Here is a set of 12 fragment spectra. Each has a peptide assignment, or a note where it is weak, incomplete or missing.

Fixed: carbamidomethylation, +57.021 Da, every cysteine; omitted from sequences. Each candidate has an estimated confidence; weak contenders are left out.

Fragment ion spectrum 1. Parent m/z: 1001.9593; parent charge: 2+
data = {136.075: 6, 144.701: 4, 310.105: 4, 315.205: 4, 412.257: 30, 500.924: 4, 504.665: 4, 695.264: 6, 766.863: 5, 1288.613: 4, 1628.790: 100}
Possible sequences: {"VCDPPGSWICAGQYPPAK": 0.60}
Ions assigned:
136.075 Y immonium
315.205 y3
412.257 y4
1628.790 y15

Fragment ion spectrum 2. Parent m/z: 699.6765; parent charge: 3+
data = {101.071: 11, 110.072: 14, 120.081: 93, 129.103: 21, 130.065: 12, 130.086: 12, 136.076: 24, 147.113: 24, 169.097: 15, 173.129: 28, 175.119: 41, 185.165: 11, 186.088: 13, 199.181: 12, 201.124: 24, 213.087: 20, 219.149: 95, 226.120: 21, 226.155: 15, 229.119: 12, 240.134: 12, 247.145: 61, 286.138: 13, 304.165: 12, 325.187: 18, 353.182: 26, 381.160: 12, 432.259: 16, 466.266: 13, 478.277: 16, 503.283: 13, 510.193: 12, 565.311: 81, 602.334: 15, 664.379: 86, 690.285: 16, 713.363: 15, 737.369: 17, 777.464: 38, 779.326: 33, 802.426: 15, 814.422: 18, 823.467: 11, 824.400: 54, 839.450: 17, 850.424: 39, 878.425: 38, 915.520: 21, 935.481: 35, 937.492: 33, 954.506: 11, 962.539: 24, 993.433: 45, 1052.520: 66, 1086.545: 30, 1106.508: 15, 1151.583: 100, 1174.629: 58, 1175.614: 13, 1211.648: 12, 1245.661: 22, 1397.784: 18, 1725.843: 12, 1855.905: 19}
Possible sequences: {"HQDEPTAVDLLM[Oxidation]EVENIK": 0.90}
Elemental formula: C89H145N23O33S; Precursor mass error: -0.9 ppm; Explained intensity: 18%; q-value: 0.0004; Protein: 26S proteasome regulatory non-ATPase subunit (Tb03.5L5.730, Q580S3); Protein's organism: Trypanosoma brucei
Ions assigned:
101.071 Q immonium
110.072 H immonium
129.103 y1-H2O
130.086 y1-NH3
147.113 y1
381.160 b7-H2O 2+
503.283 y4
510.193 b4
690.285 b6-H2O
737.369 y13-NH3 2+
779.326 b7
850.424 y15-NH3 2+
878.425 y7
993.433 b9
1106.508 b10

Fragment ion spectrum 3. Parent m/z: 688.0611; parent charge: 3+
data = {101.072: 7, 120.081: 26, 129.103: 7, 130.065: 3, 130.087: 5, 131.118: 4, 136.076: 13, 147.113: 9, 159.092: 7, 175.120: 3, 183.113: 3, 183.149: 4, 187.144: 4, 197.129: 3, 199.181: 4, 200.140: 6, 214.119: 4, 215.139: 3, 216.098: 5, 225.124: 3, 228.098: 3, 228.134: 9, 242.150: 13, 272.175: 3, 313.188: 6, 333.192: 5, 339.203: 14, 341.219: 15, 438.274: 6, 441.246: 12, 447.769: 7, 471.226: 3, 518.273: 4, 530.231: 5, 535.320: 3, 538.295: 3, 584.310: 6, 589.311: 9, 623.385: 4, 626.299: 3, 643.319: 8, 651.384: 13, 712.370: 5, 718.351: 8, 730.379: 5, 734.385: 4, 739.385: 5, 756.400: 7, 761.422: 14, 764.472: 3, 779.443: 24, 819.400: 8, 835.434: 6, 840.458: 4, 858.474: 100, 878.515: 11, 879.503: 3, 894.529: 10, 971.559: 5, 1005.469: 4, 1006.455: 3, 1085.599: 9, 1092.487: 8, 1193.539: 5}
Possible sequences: {"IQAQPLQVVNLPPEFLQK": 0.99}
Elemental formula: C96H156N24O26; Precursor mass error: -0.4 ppm; Explained intensity: 66%; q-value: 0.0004; Protein: AP-1 complex subunit gamma (Tb04.5E12.910, Q580A4); Protein's organism: Trypanosoma brucei
Ions assigned:
101.072 Q immonium
120.081 F immonium
129.103 y1-H2O
130.087 y1-NH3
147.113 y1
200.140 internal QV-CO
214.119 internal VN
225.124 b2-NH3
228.134 internal QV
242.150 b2
313.188 b3
339.203 internal QPL
341.219 internal LQV
438.274 internal PLQV
441.246 b4
471.226 internal PPEF
535.320 y4
538.295 b5
584.310 internal PPEFL
623.385 a6
651.384 b6
712.370 internal PPEFLQ
761.422 y6
779.443 b7
840.458 y7-H2O
858.474 y7
878.515 b8
971.559 y8
1085.599 y9

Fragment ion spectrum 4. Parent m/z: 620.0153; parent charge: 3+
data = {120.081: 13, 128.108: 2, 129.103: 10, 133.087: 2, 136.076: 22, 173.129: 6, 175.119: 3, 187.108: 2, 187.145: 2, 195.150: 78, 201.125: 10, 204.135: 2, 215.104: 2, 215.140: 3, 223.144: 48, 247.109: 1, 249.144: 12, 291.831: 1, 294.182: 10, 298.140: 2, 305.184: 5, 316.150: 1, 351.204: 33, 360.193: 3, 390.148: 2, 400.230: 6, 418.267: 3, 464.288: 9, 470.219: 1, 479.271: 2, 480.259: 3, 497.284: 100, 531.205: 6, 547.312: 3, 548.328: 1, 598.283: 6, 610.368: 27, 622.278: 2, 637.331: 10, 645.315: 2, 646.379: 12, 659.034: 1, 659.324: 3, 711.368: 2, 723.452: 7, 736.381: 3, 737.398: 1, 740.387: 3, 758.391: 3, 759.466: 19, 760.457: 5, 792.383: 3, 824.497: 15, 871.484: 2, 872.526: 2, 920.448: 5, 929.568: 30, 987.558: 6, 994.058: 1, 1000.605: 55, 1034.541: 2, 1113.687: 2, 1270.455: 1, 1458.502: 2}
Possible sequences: {"VTDVETLLYTLLPPQR": 0.99}
Elemental formula: C85H140N20O26; Precursor mass error: -0.4 ppm; Explained intensity: 37%; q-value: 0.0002; Protein: 33 kDa inner dynein arm light chain, axonemal, putative (Tb10.26.0070, Q389G1); Protein's organism: Trypanosoma brucei
Ions assigned:
136.076 Y immonium
173.129 a2
175.119 y1
201.125 b2
249.144 y4 2+
298.140 b3-H2O
316.150 b3
400.230 y3
479.271 y4-H2O
480.259 y4-NH3
497.284 y4
610.368 y5
645.315 b6
723.452 y6
740.387 b7-H2O
758.391 b7
824.497 y7
871.484 b8
987.558 y8
1034.541 b9

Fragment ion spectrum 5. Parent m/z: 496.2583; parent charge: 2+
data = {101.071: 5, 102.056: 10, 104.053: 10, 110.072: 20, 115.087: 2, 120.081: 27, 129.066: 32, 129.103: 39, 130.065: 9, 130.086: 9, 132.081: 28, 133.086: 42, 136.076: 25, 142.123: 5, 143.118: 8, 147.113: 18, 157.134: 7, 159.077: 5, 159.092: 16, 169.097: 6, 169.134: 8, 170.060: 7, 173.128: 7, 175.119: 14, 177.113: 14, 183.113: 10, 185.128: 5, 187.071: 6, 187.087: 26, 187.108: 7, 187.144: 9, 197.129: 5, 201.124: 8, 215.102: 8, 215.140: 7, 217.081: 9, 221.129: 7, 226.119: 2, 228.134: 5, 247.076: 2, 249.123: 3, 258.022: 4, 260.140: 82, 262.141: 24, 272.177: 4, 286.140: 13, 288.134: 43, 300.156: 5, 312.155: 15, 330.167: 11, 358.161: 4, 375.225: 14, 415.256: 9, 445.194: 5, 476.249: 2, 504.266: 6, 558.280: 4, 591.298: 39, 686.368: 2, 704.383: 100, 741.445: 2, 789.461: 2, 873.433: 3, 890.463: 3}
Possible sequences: {"TWLSEIDK": 0.99}
Elemental formula: C45H70N10O15; Precursor mass error: -0.2 ppm; Explained intensity: 54%; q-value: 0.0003; Protein: Small GTP-binding protein Rab1, putative (Tb08.12O16.530, D6XMQ7); Protein's organism: Trypanosoma brucei
Ions assigned:
102.056 E immonium
129.103 y1-H2O
130.086 y1-NH3
147.113 y1
159.092 W immonium
173.128 internal LS-CO
183.113 internal LS-H2O
201.124 internal LS
217.081 internal SE
260.140 a2
262.141 y2
288.134 b2
312.155 internal LSE-H2O
330.167 internal LSE
358.161 internal EID
375.225 y3
445.194 internal SEID
504.266 y4
591.298 y5
686.368 y6-H2O
704.383 y6
873.433 y7-NH3
890.463 y7

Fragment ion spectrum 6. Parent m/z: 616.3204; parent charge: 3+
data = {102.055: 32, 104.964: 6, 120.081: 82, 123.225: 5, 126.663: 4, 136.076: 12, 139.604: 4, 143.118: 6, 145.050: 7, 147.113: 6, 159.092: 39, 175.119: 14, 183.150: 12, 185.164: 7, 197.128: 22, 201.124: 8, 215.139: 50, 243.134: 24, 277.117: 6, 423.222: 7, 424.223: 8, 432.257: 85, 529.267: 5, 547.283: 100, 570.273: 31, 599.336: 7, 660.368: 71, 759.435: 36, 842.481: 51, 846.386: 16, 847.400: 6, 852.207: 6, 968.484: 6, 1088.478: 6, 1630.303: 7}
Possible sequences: {"ELPLTEEFEVIDTGVR": 0.90}
Elemental formula: C82H131N19O29; Precursor mass error: +1.8 ppm; Explained intensity: 67%; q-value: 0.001; Protein: AIR9 protein (AIR9, E7BBN6); Protein's organism: Trypanosoma brucei
Ions assigned:
102.055 a1
120.081 F immonium
175.119 y1
215.139 a2
243.134 b2
277.117 internal EF
432.257 y4
547.283 y5
570.273 internal PLTEE
660.368 y6
759.435 y7

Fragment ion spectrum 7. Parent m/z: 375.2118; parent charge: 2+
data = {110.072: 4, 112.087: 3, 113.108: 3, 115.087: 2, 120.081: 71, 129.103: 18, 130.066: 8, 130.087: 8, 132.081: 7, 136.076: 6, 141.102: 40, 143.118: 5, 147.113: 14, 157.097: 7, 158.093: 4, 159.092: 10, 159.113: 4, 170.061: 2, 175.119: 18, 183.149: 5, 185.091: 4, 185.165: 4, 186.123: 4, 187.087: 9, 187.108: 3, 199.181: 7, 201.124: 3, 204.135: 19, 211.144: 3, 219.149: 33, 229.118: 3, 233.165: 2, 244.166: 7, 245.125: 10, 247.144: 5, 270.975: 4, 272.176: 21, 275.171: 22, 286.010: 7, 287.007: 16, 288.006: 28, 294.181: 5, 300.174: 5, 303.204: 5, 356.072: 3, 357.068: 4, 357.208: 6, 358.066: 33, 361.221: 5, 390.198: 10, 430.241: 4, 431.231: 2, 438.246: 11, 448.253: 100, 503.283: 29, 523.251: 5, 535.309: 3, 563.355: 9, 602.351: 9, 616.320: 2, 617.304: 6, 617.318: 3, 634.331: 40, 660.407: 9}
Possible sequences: {"FVLDAGK": 0.99}
Elemental formula: C35H56N8O10; Precursor mass error: -3.9 ppm; Explained intensity: 33%; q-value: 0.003; Protein: EF-hand domain-containing family member C2 (Tb05.26K5.190, Q57ZX1); Protein's organism: Trypanosoma brucei
Ions assigned:
120.081 F immonium
129.103 y1-H2O
130.087 y1-NH3
147.113 y1
186.123 y2-H2O
187.087 y4-NH3 2+
187.108 y2-NH3
204.135 y2
219.149 a2
247.144 b2
275.171 y3
390.198 y4
503.283 y5
602.351 y6

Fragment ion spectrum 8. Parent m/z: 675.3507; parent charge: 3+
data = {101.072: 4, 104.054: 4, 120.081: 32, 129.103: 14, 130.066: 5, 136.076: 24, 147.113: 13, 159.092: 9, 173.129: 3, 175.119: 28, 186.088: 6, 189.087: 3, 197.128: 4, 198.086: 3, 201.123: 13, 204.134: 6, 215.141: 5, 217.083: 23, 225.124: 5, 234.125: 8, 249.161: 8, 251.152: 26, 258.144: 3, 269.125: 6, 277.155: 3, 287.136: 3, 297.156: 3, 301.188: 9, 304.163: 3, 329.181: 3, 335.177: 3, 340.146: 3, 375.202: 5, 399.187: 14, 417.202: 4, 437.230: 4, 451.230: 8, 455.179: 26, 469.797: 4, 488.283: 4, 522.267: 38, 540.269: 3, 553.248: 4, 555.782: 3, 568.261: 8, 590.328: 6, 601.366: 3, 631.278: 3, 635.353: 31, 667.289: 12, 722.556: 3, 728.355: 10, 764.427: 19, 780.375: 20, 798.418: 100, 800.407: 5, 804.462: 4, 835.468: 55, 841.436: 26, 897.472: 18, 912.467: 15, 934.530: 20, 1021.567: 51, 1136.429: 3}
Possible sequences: {"LHWFSGIANTVYIAFER": 0.99}
Elemental formula: C97H138N24O24; Precursor mass error: -0.6 ppm; Explained intensity: 49%; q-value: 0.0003; Protein: Sodium stibogluconate resistance protein (Tb07.27E10.660, Q57ZF5); Protein's organism: Trypanosoma brucei
Ions assigned:
120.081 F immonium
136.076 Y immonium
159.092 W immonium
173.129 internal TV-CO
175.119 y1
186.088 internal AN
201.123 internal TV
249.161 internal YI-CO
251.152 b2
258.144 internal SGI
277.155 internal YI
287.136 y2-NH3
304.163 y2
329.181 internal SGIA
437.230 b3
451.230 y3
522.267 y4
635.353 y5
728.355 b6
798.418 y6
841.436 b7
912.467 b8

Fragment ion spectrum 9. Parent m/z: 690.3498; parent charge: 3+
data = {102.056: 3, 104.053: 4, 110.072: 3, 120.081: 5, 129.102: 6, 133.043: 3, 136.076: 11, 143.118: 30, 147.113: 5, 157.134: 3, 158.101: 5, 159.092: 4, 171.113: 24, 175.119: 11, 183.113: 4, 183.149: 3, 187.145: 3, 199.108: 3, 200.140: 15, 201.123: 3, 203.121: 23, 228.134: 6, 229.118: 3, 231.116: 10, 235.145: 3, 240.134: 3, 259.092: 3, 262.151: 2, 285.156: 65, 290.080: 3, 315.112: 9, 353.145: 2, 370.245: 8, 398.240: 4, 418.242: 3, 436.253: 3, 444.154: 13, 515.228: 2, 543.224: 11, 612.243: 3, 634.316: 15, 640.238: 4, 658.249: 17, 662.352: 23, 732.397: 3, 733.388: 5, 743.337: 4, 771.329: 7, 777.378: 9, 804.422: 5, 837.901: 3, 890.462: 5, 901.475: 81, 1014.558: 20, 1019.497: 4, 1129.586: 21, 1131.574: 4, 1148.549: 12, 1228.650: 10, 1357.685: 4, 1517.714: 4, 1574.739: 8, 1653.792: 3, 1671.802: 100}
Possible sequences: {"GINLPGCEVDLPAVSEKDR": 0.99}
Elemental formula: C87H145N25O31S; Precursor mass error: +0.8 ppm; Explained intensity: 73%; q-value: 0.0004
Ions assigned:
102.056 E immonium
133.043 C(cam) immonium
143.118 a2
171.113 b2
175.119 y1
200.140 internal IN-CO
201.123 internal EV-CO
228.134 internal IN
229.118 internal EV
285.156 b3
290.080 internal CE
315.112 internal PGC
370.245 a4
398.240 b4
418.242 y3
444.154 internal PGCE
543.224 internal PGCEV
634.316 y5
658.249 internal PGCEVD
733.388 y6
804.422 y7
901.475 y8
1014.558 y9
1129.586 y10
1228.650 y11
1357.685 y12
1517.714 y13
1574.739 y14
1653.792 y15-H2O
1671.802 y15

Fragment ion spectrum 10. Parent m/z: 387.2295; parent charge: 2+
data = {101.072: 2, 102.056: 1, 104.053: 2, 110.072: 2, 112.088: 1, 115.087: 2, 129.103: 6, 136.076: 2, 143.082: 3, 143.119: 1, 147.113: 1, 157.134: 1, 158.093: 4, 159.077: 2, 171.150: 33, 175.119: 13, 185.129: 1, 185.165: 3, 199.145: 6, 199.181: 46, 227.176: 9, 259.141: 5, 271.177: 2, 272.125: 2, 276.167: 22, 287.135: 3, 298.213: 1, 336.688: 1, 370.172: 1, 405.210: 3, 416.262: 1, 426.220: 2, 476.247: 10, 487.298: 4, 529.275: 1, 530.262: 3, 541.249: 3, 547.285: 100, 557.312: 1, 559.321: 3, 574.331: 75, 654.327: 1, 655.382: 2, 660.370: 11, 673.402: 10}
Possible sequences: {"LIAAETR": 0.99}
Elemental formula: C33H60N10O11; Precursor mass error: +0.2 ppm; Explained intensity: 58%; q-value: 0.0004; Protein: 40S ribosomal protein S4 (Tb11.02.1085, Q386F2); Protein's organism: Trypanosoma brucei
Ions assigned:
102.056 E immonium
112.088 R-NH3 immonium
115.087 internal AA-CO
143.082 internal AA
157.134 internal IA-CO
158.093 y1-NH3
175.119 y1
185.129 internal IA
199.181 a2
227.176 b2
259.141 y2-NH3
272.125 internal AAE
276.167 y2
298.213 b3
405.210 y3
476.247 y4
529.275 y5-H2O
530.262 y5-NH3
547.285 y5
660.370 y6

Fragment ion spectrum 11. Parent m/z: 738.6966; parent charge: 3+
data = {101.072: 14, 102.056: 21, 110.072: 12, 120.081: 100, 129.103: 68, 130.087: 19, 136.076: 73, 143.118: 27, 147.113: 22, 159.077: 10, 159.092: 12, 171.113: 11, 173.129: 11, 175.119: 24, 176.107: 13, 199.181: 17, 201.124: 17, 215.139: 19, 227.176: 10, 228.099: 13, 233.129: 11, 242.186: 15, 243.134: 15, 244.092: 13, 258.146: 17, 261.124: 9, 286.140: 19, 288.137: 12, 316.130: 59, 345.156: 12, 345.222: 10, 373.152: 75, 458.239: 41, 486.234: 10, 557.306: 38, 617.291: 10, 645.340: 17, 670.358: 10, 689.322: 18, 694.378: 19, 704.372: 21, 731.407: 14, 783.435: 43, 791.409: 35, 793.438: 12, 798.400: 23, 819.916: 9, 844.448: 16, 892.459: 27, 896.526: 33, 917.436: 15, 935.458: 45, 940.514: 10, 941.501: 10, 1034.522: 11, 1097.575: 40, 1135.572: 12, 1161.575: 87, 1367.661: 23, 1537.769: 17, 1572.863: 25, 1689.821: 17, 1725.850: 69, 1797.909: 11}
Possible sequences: {"LSYGDVIPYANETSFPDVAR": 0.90}
Elemental formula: C100H148N24O33; Precursor mass error: +1.8 ppm; Explained intensity: 27%; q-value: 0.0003; Protein: FACT complex subunit (Tb03.5L5.860, Q580R3); Protein's organism: Trypanosoma brucei
Ions assigned:
102.056 E immonium
120.081 F immonium
136.076 Y immonium
173.129 a2
175.119 y1
201.124 b2
286.140 internal DVA
345.222 y3
557.306 y5
617.291 b6-H2O
704.372 y6
791.409 y7
892.459 y8
917.436 y17-NH3 2+

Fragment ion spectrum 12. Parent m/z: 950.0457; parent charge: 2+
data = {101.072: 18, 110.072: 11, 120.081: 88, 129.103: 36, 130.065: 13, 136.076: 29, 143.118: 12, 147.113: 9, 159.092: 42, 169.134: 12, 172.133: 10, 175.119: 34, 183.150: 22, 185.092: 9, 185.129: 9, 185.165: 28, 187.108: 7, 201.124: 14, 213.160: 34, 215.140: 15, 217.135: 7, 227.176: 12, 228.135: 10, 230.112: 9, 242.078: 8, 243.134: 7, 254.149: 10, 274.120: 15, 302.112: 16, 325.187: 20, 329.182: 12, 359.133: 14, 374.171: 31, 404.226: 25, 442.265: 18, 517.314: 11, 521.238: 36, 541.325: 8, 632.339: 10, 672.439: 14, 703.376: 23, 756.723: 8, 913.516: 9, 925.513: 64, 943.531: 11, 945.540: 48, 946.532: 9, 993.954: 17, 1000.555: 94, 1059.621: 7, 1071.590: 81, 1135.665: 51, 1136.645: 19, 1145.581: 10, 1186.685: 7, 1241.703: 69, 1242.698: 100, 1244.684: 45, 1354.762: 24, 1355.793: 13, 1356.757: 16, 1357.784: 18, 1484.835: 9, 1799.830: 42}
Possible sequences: {"GIGFGLLGLAGGAAAGLVTGAR": 0.90}
Elemental formula: C85H143N25O24; Precursor mass error: +1.6 ppm; Explained intensity: 40%; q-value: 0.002; Protein: Chaperone protein DnaJ, putative (Tb08.28A12.330, Q57WJ9); Protein's organism: Trypanosoma brucei
Ions assigned:
120.081 F immonium
143.118 a2
175.119 y1
228.135 b3
230.112 internal TGA
329.182 internal VTGA
404.226 y4
925.513 y11-H2O
943.531 y11
1000.555 y12
1071.590 y13
1241.703 y15
1242.698 y15 13C

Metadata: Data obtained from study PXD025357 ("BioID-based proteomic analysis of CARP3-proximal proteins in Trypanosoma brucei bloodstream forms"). The sample analysed here came from Trypanosoma brucei. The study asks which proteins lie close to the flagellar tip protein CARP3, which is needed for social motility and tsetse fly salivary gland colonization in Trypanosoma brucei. The protein sample was treated with trypsin for digestion. Spectra were acquired on Q Exactive. Note that fragments of known charge are reported as if singly charged.